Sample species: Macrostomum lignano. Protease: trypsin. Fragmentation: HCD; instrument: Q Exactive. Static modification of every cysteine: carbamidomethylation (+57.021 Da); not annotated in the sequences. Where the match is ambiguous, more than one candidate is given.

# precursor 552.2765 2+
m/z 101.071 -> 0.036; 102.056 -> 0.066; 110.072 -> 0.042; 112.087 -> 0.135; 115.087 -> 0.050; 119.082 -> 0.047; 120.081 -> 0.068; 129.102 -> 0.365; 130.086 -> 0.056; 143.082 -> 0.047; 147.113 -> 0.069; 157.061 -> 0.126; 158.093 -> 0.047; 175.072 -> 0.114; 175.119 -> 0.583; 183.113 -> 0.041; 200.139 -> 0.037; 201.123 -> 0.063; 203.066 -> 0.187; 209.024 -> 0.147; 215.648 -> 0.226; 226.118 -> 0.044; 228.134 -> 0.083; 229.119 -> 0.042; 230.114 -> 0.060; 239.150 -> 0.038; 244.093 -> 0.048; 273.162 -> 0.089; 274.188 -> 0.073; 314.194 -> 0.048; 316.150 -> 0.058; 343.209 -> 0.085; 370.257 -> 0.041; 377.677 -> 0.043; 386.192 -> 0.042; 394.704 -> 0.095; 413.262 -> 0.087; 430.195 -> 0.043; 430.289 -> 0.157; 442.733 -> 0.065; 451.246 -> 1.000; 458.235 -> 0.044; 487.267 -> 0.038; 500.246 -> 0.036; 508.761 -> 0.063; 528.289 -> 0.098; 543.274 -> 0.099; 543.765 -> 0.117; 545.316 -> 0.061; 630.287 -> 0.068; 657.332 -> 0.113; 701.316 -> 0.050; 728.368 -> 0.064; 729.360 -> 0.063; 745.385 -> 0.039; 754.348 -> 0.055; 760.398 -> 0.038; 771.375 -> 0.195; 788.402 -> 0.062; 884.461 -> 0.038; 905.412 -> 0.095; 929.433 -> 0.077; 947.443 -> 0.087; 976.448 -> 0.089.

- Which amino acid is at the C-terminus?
  Residue: arginine (R).

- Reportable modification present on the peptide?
  No, none to report.

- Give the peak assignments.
  175.119  y1 +R
430.289  y3 +VR
545.316  y4 +D
273.162  y4(2+)
788.402  y6 +NE
394.704  y6(2+)
451.246  y7(2+) +L
508.761  y8(2+) +D
203.066  b2 +SD
316.150  b3 +L
430.195  b4 +N
929.433  b8
158.093  y1-17
314.194  y2-17
413.262  y3-17
528.289  y4-17
657.332  y5-17
771.375  y6-17
386.192  y6-17(2+)
884.461  y7-17
442.733  y7-17(2+)
500.246  y8-17(2+)
175.072  a2
543.274  precursor-18(2+)
543.765  precursor-17(2+)
200.139  LN-28 internal
201.123  DL-28 internal
228.134  LN internal
229.119  DL internal
244.093  NE internal
102.056  Imm-E
112.087  Imm-R-17

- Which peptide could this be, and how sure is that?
  SDLNEDVRR, almost certain, 99%

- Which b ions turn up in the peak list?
  b2, b3, b4 and b8.